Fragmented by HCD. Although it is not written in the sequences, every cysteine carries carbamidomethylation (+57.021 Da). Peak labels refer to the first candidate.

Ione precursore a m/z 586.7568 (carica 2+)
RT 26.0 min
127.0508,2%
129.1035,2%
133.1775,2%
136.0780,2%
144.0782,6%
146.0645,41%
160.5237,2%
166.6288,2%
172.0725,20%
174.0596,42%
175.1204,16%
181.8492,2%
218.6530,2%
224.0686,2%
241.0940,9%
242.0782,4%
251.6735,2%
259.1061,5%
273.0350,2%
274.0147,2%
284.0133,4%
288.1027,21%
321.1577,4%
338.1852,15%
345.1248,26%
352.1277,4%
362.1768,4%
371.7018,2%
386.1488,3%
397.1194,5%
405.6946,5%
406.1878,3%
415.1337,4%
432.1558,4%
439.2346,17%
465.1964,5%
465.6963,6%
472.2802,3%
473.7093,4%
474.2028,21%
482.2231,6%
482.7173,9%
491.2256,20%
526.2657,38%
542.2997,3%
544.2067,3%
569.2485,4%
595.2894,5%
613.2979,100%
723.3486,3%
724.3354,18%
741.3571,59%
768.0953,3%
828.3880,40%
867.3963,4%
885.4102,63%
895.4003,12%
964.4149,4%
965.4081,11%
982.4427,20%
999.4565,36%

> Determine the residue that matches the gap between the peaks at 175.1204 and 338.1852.
The match is tyrosine (Y): gap 163.0648, residue mass 163.0633.

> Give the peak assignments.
{"175.1204": "y1", "338.1852": "y2", "439.2346": "y3", "526.2657": "y4", "613.2979": "y5", "741.3571": "y6", "828.3880": "y7", "885.4102": "y8", "999.4565": "y9", "174.0596": "b1", "288.1027": "b2", "345.1248": "b3", "432.1558": "b4", "321.1577": "y2-NH3", "595.2894": "y5-H2O", "723.3486": "y6-H2O", "724.3354": "y6-NH3", "362.1768": "y6-H2O 2+", "405.6946": "y7-H2O 2+", "406.1878": "y7-NH3 2+", "867.3963": "y8-H2O", "491.2256": "y9-H2O 2+", "415.1337": "b4-NH3", "146.0645": "a1", "144.0782": "internal-NG-CO", "172.0725": "internal-NG", "241.0940": "internal-NGS-H2O", "259.1061": "internal-NGS", "136.0780": "imm(Y)"}

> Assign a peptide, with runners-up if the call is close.
#1 (+42.01)-MNGSQSSTYR (0.99)

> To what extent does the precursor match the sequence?
Theoretical m/z 586.7537; mass error +5.3 ppm.

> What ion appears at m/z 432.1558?
The signal at m/z 432.1558 corresponds to b4, namely the first 4 residues (MNGS), charge 1+.